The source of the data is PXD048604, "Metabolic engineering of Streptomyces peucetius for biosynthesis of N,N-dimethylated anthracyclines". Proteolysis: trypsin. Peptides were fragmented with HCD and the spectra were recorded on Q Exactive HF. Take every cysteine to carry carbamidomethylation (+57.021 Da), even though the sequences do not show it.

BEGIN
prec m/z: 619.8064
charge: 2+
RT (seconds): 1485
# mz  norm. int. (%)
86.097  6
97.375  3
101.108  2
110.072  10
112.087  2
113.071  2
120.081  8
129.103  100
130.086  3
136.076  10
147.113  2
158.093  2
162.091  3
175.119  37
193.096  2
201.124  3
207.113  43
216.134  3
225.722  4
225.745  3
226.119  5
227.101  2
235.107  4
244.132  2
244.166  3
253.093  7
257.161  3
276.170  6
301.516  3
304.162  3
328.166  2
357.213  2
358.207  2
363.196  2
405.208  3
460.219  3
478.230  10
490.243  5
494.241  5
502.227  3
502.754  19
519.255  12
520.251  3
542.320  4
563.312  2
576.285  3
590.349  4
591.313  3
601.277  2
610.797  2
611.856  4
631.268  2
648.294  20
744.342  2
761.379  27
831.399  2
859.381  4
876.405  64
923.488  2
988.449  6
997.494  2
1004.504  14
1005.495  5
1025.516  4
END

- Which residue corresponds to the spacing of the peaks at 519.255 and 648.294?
  Gap 129.039: glutamate (E), residue mass 129.043.

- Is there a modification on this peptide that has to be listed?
  Nope.

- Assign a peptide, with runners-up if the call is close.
  SFKDIENTER
Est. probability: 99%
Close rivals: none in contention

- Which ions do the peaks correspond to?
  86.10: imm L/I
101.11: imm K
112.09: imm R-17
120.08: imm F
158.09: y1-17
175.12: y1
207.11: a2
235.11: b2
276.17: internal FK
304.16: y2
357.21: internal KDI
405.21: y3
460.22: b4-18
478.23: b4
494.24: y8-17^2
502.23: y4-17
502.75: y8^2
519.26: y4
576.29: y9^2
591.31: b5
610.80: parent-18^2
631.27: y5-17
648.29: y5
761.38: y6
859.38: y7-17
876.41: y7
1004.50: y8

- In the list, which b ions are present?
  b2, b4 and b5.

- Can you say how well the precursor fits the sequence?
  By calculation the m/z is 619.8042, which means an error of +3.5 ppm.

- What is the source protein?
  L-ectoine synthase (ectC, A0ABY6I3A1), residues 5 to 14.

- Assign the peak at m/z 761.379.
  m/z 761.379 is assigned as y6, that is, the last 6 residues (IENTER), charge 1+.